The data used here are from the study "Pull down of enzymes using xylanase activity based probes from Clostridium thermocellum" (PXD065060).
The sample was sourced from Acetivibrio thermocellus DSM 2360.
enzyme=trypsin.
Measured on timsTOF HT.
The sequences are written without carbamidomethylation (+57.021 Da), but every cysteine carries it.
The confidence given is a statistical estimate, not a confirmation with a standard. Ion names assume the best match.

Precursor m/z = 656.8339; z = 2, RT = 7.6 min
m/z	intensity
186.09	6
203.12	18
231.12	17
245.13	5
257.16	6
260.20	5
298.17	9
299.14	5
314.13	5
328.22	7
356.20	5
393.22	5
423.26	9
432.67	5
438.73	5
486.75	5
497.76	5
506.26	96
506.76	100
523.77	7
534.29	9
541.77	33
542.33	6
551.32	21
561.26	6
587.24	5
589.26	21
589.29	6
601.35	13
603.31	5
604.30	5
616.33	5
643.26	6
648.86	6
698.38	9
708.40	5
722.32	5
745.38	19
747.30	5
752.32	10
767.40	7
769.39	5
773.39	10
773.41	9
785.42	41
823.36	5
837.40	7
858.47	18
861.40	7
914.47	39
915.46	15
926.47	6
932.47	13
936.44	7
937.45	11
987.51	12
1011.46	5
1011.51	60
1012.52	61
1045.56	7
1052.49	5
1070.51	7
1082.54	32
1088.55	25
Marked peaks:
203.12	a(2)
231.12	b(2)
260.20	y(2)
314.13	internal-PES
393.22	y(6)^2
423.26	y(3)
506.26	y(8)^2
506.76	y(8)^2 M+1
534.29	y(4)-NH3
541.77	y(9)^2
551.32	y(4)
589.26	internal-PESFQ
698.38	y(5)
752.32	internal-PESFQY
767.40	y(6)-H2O
785.42	y(6)
914.47	y(7)
1011.51	y(8)
1012.52	y(8) M+1
1082.54	y(9)
Top hit: VMAPESFQYLK
How sure: 99%
Theoretical neutral mass: 1311.6533 Da
Precursor mass error: -0.0 ppm
Share of listed intensity explained: 64%
Cleavages seen: 8 of 10
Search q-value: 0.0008
Protein match: Carbohydrate binding family 6 (Cthe_3012, A3DJS9)
Residues: 199-209
Taxon: Acetivibrio thermocellus
Observed mass: 1311.653 Da
Order not shown by the fragments: V1-M2, L10-K11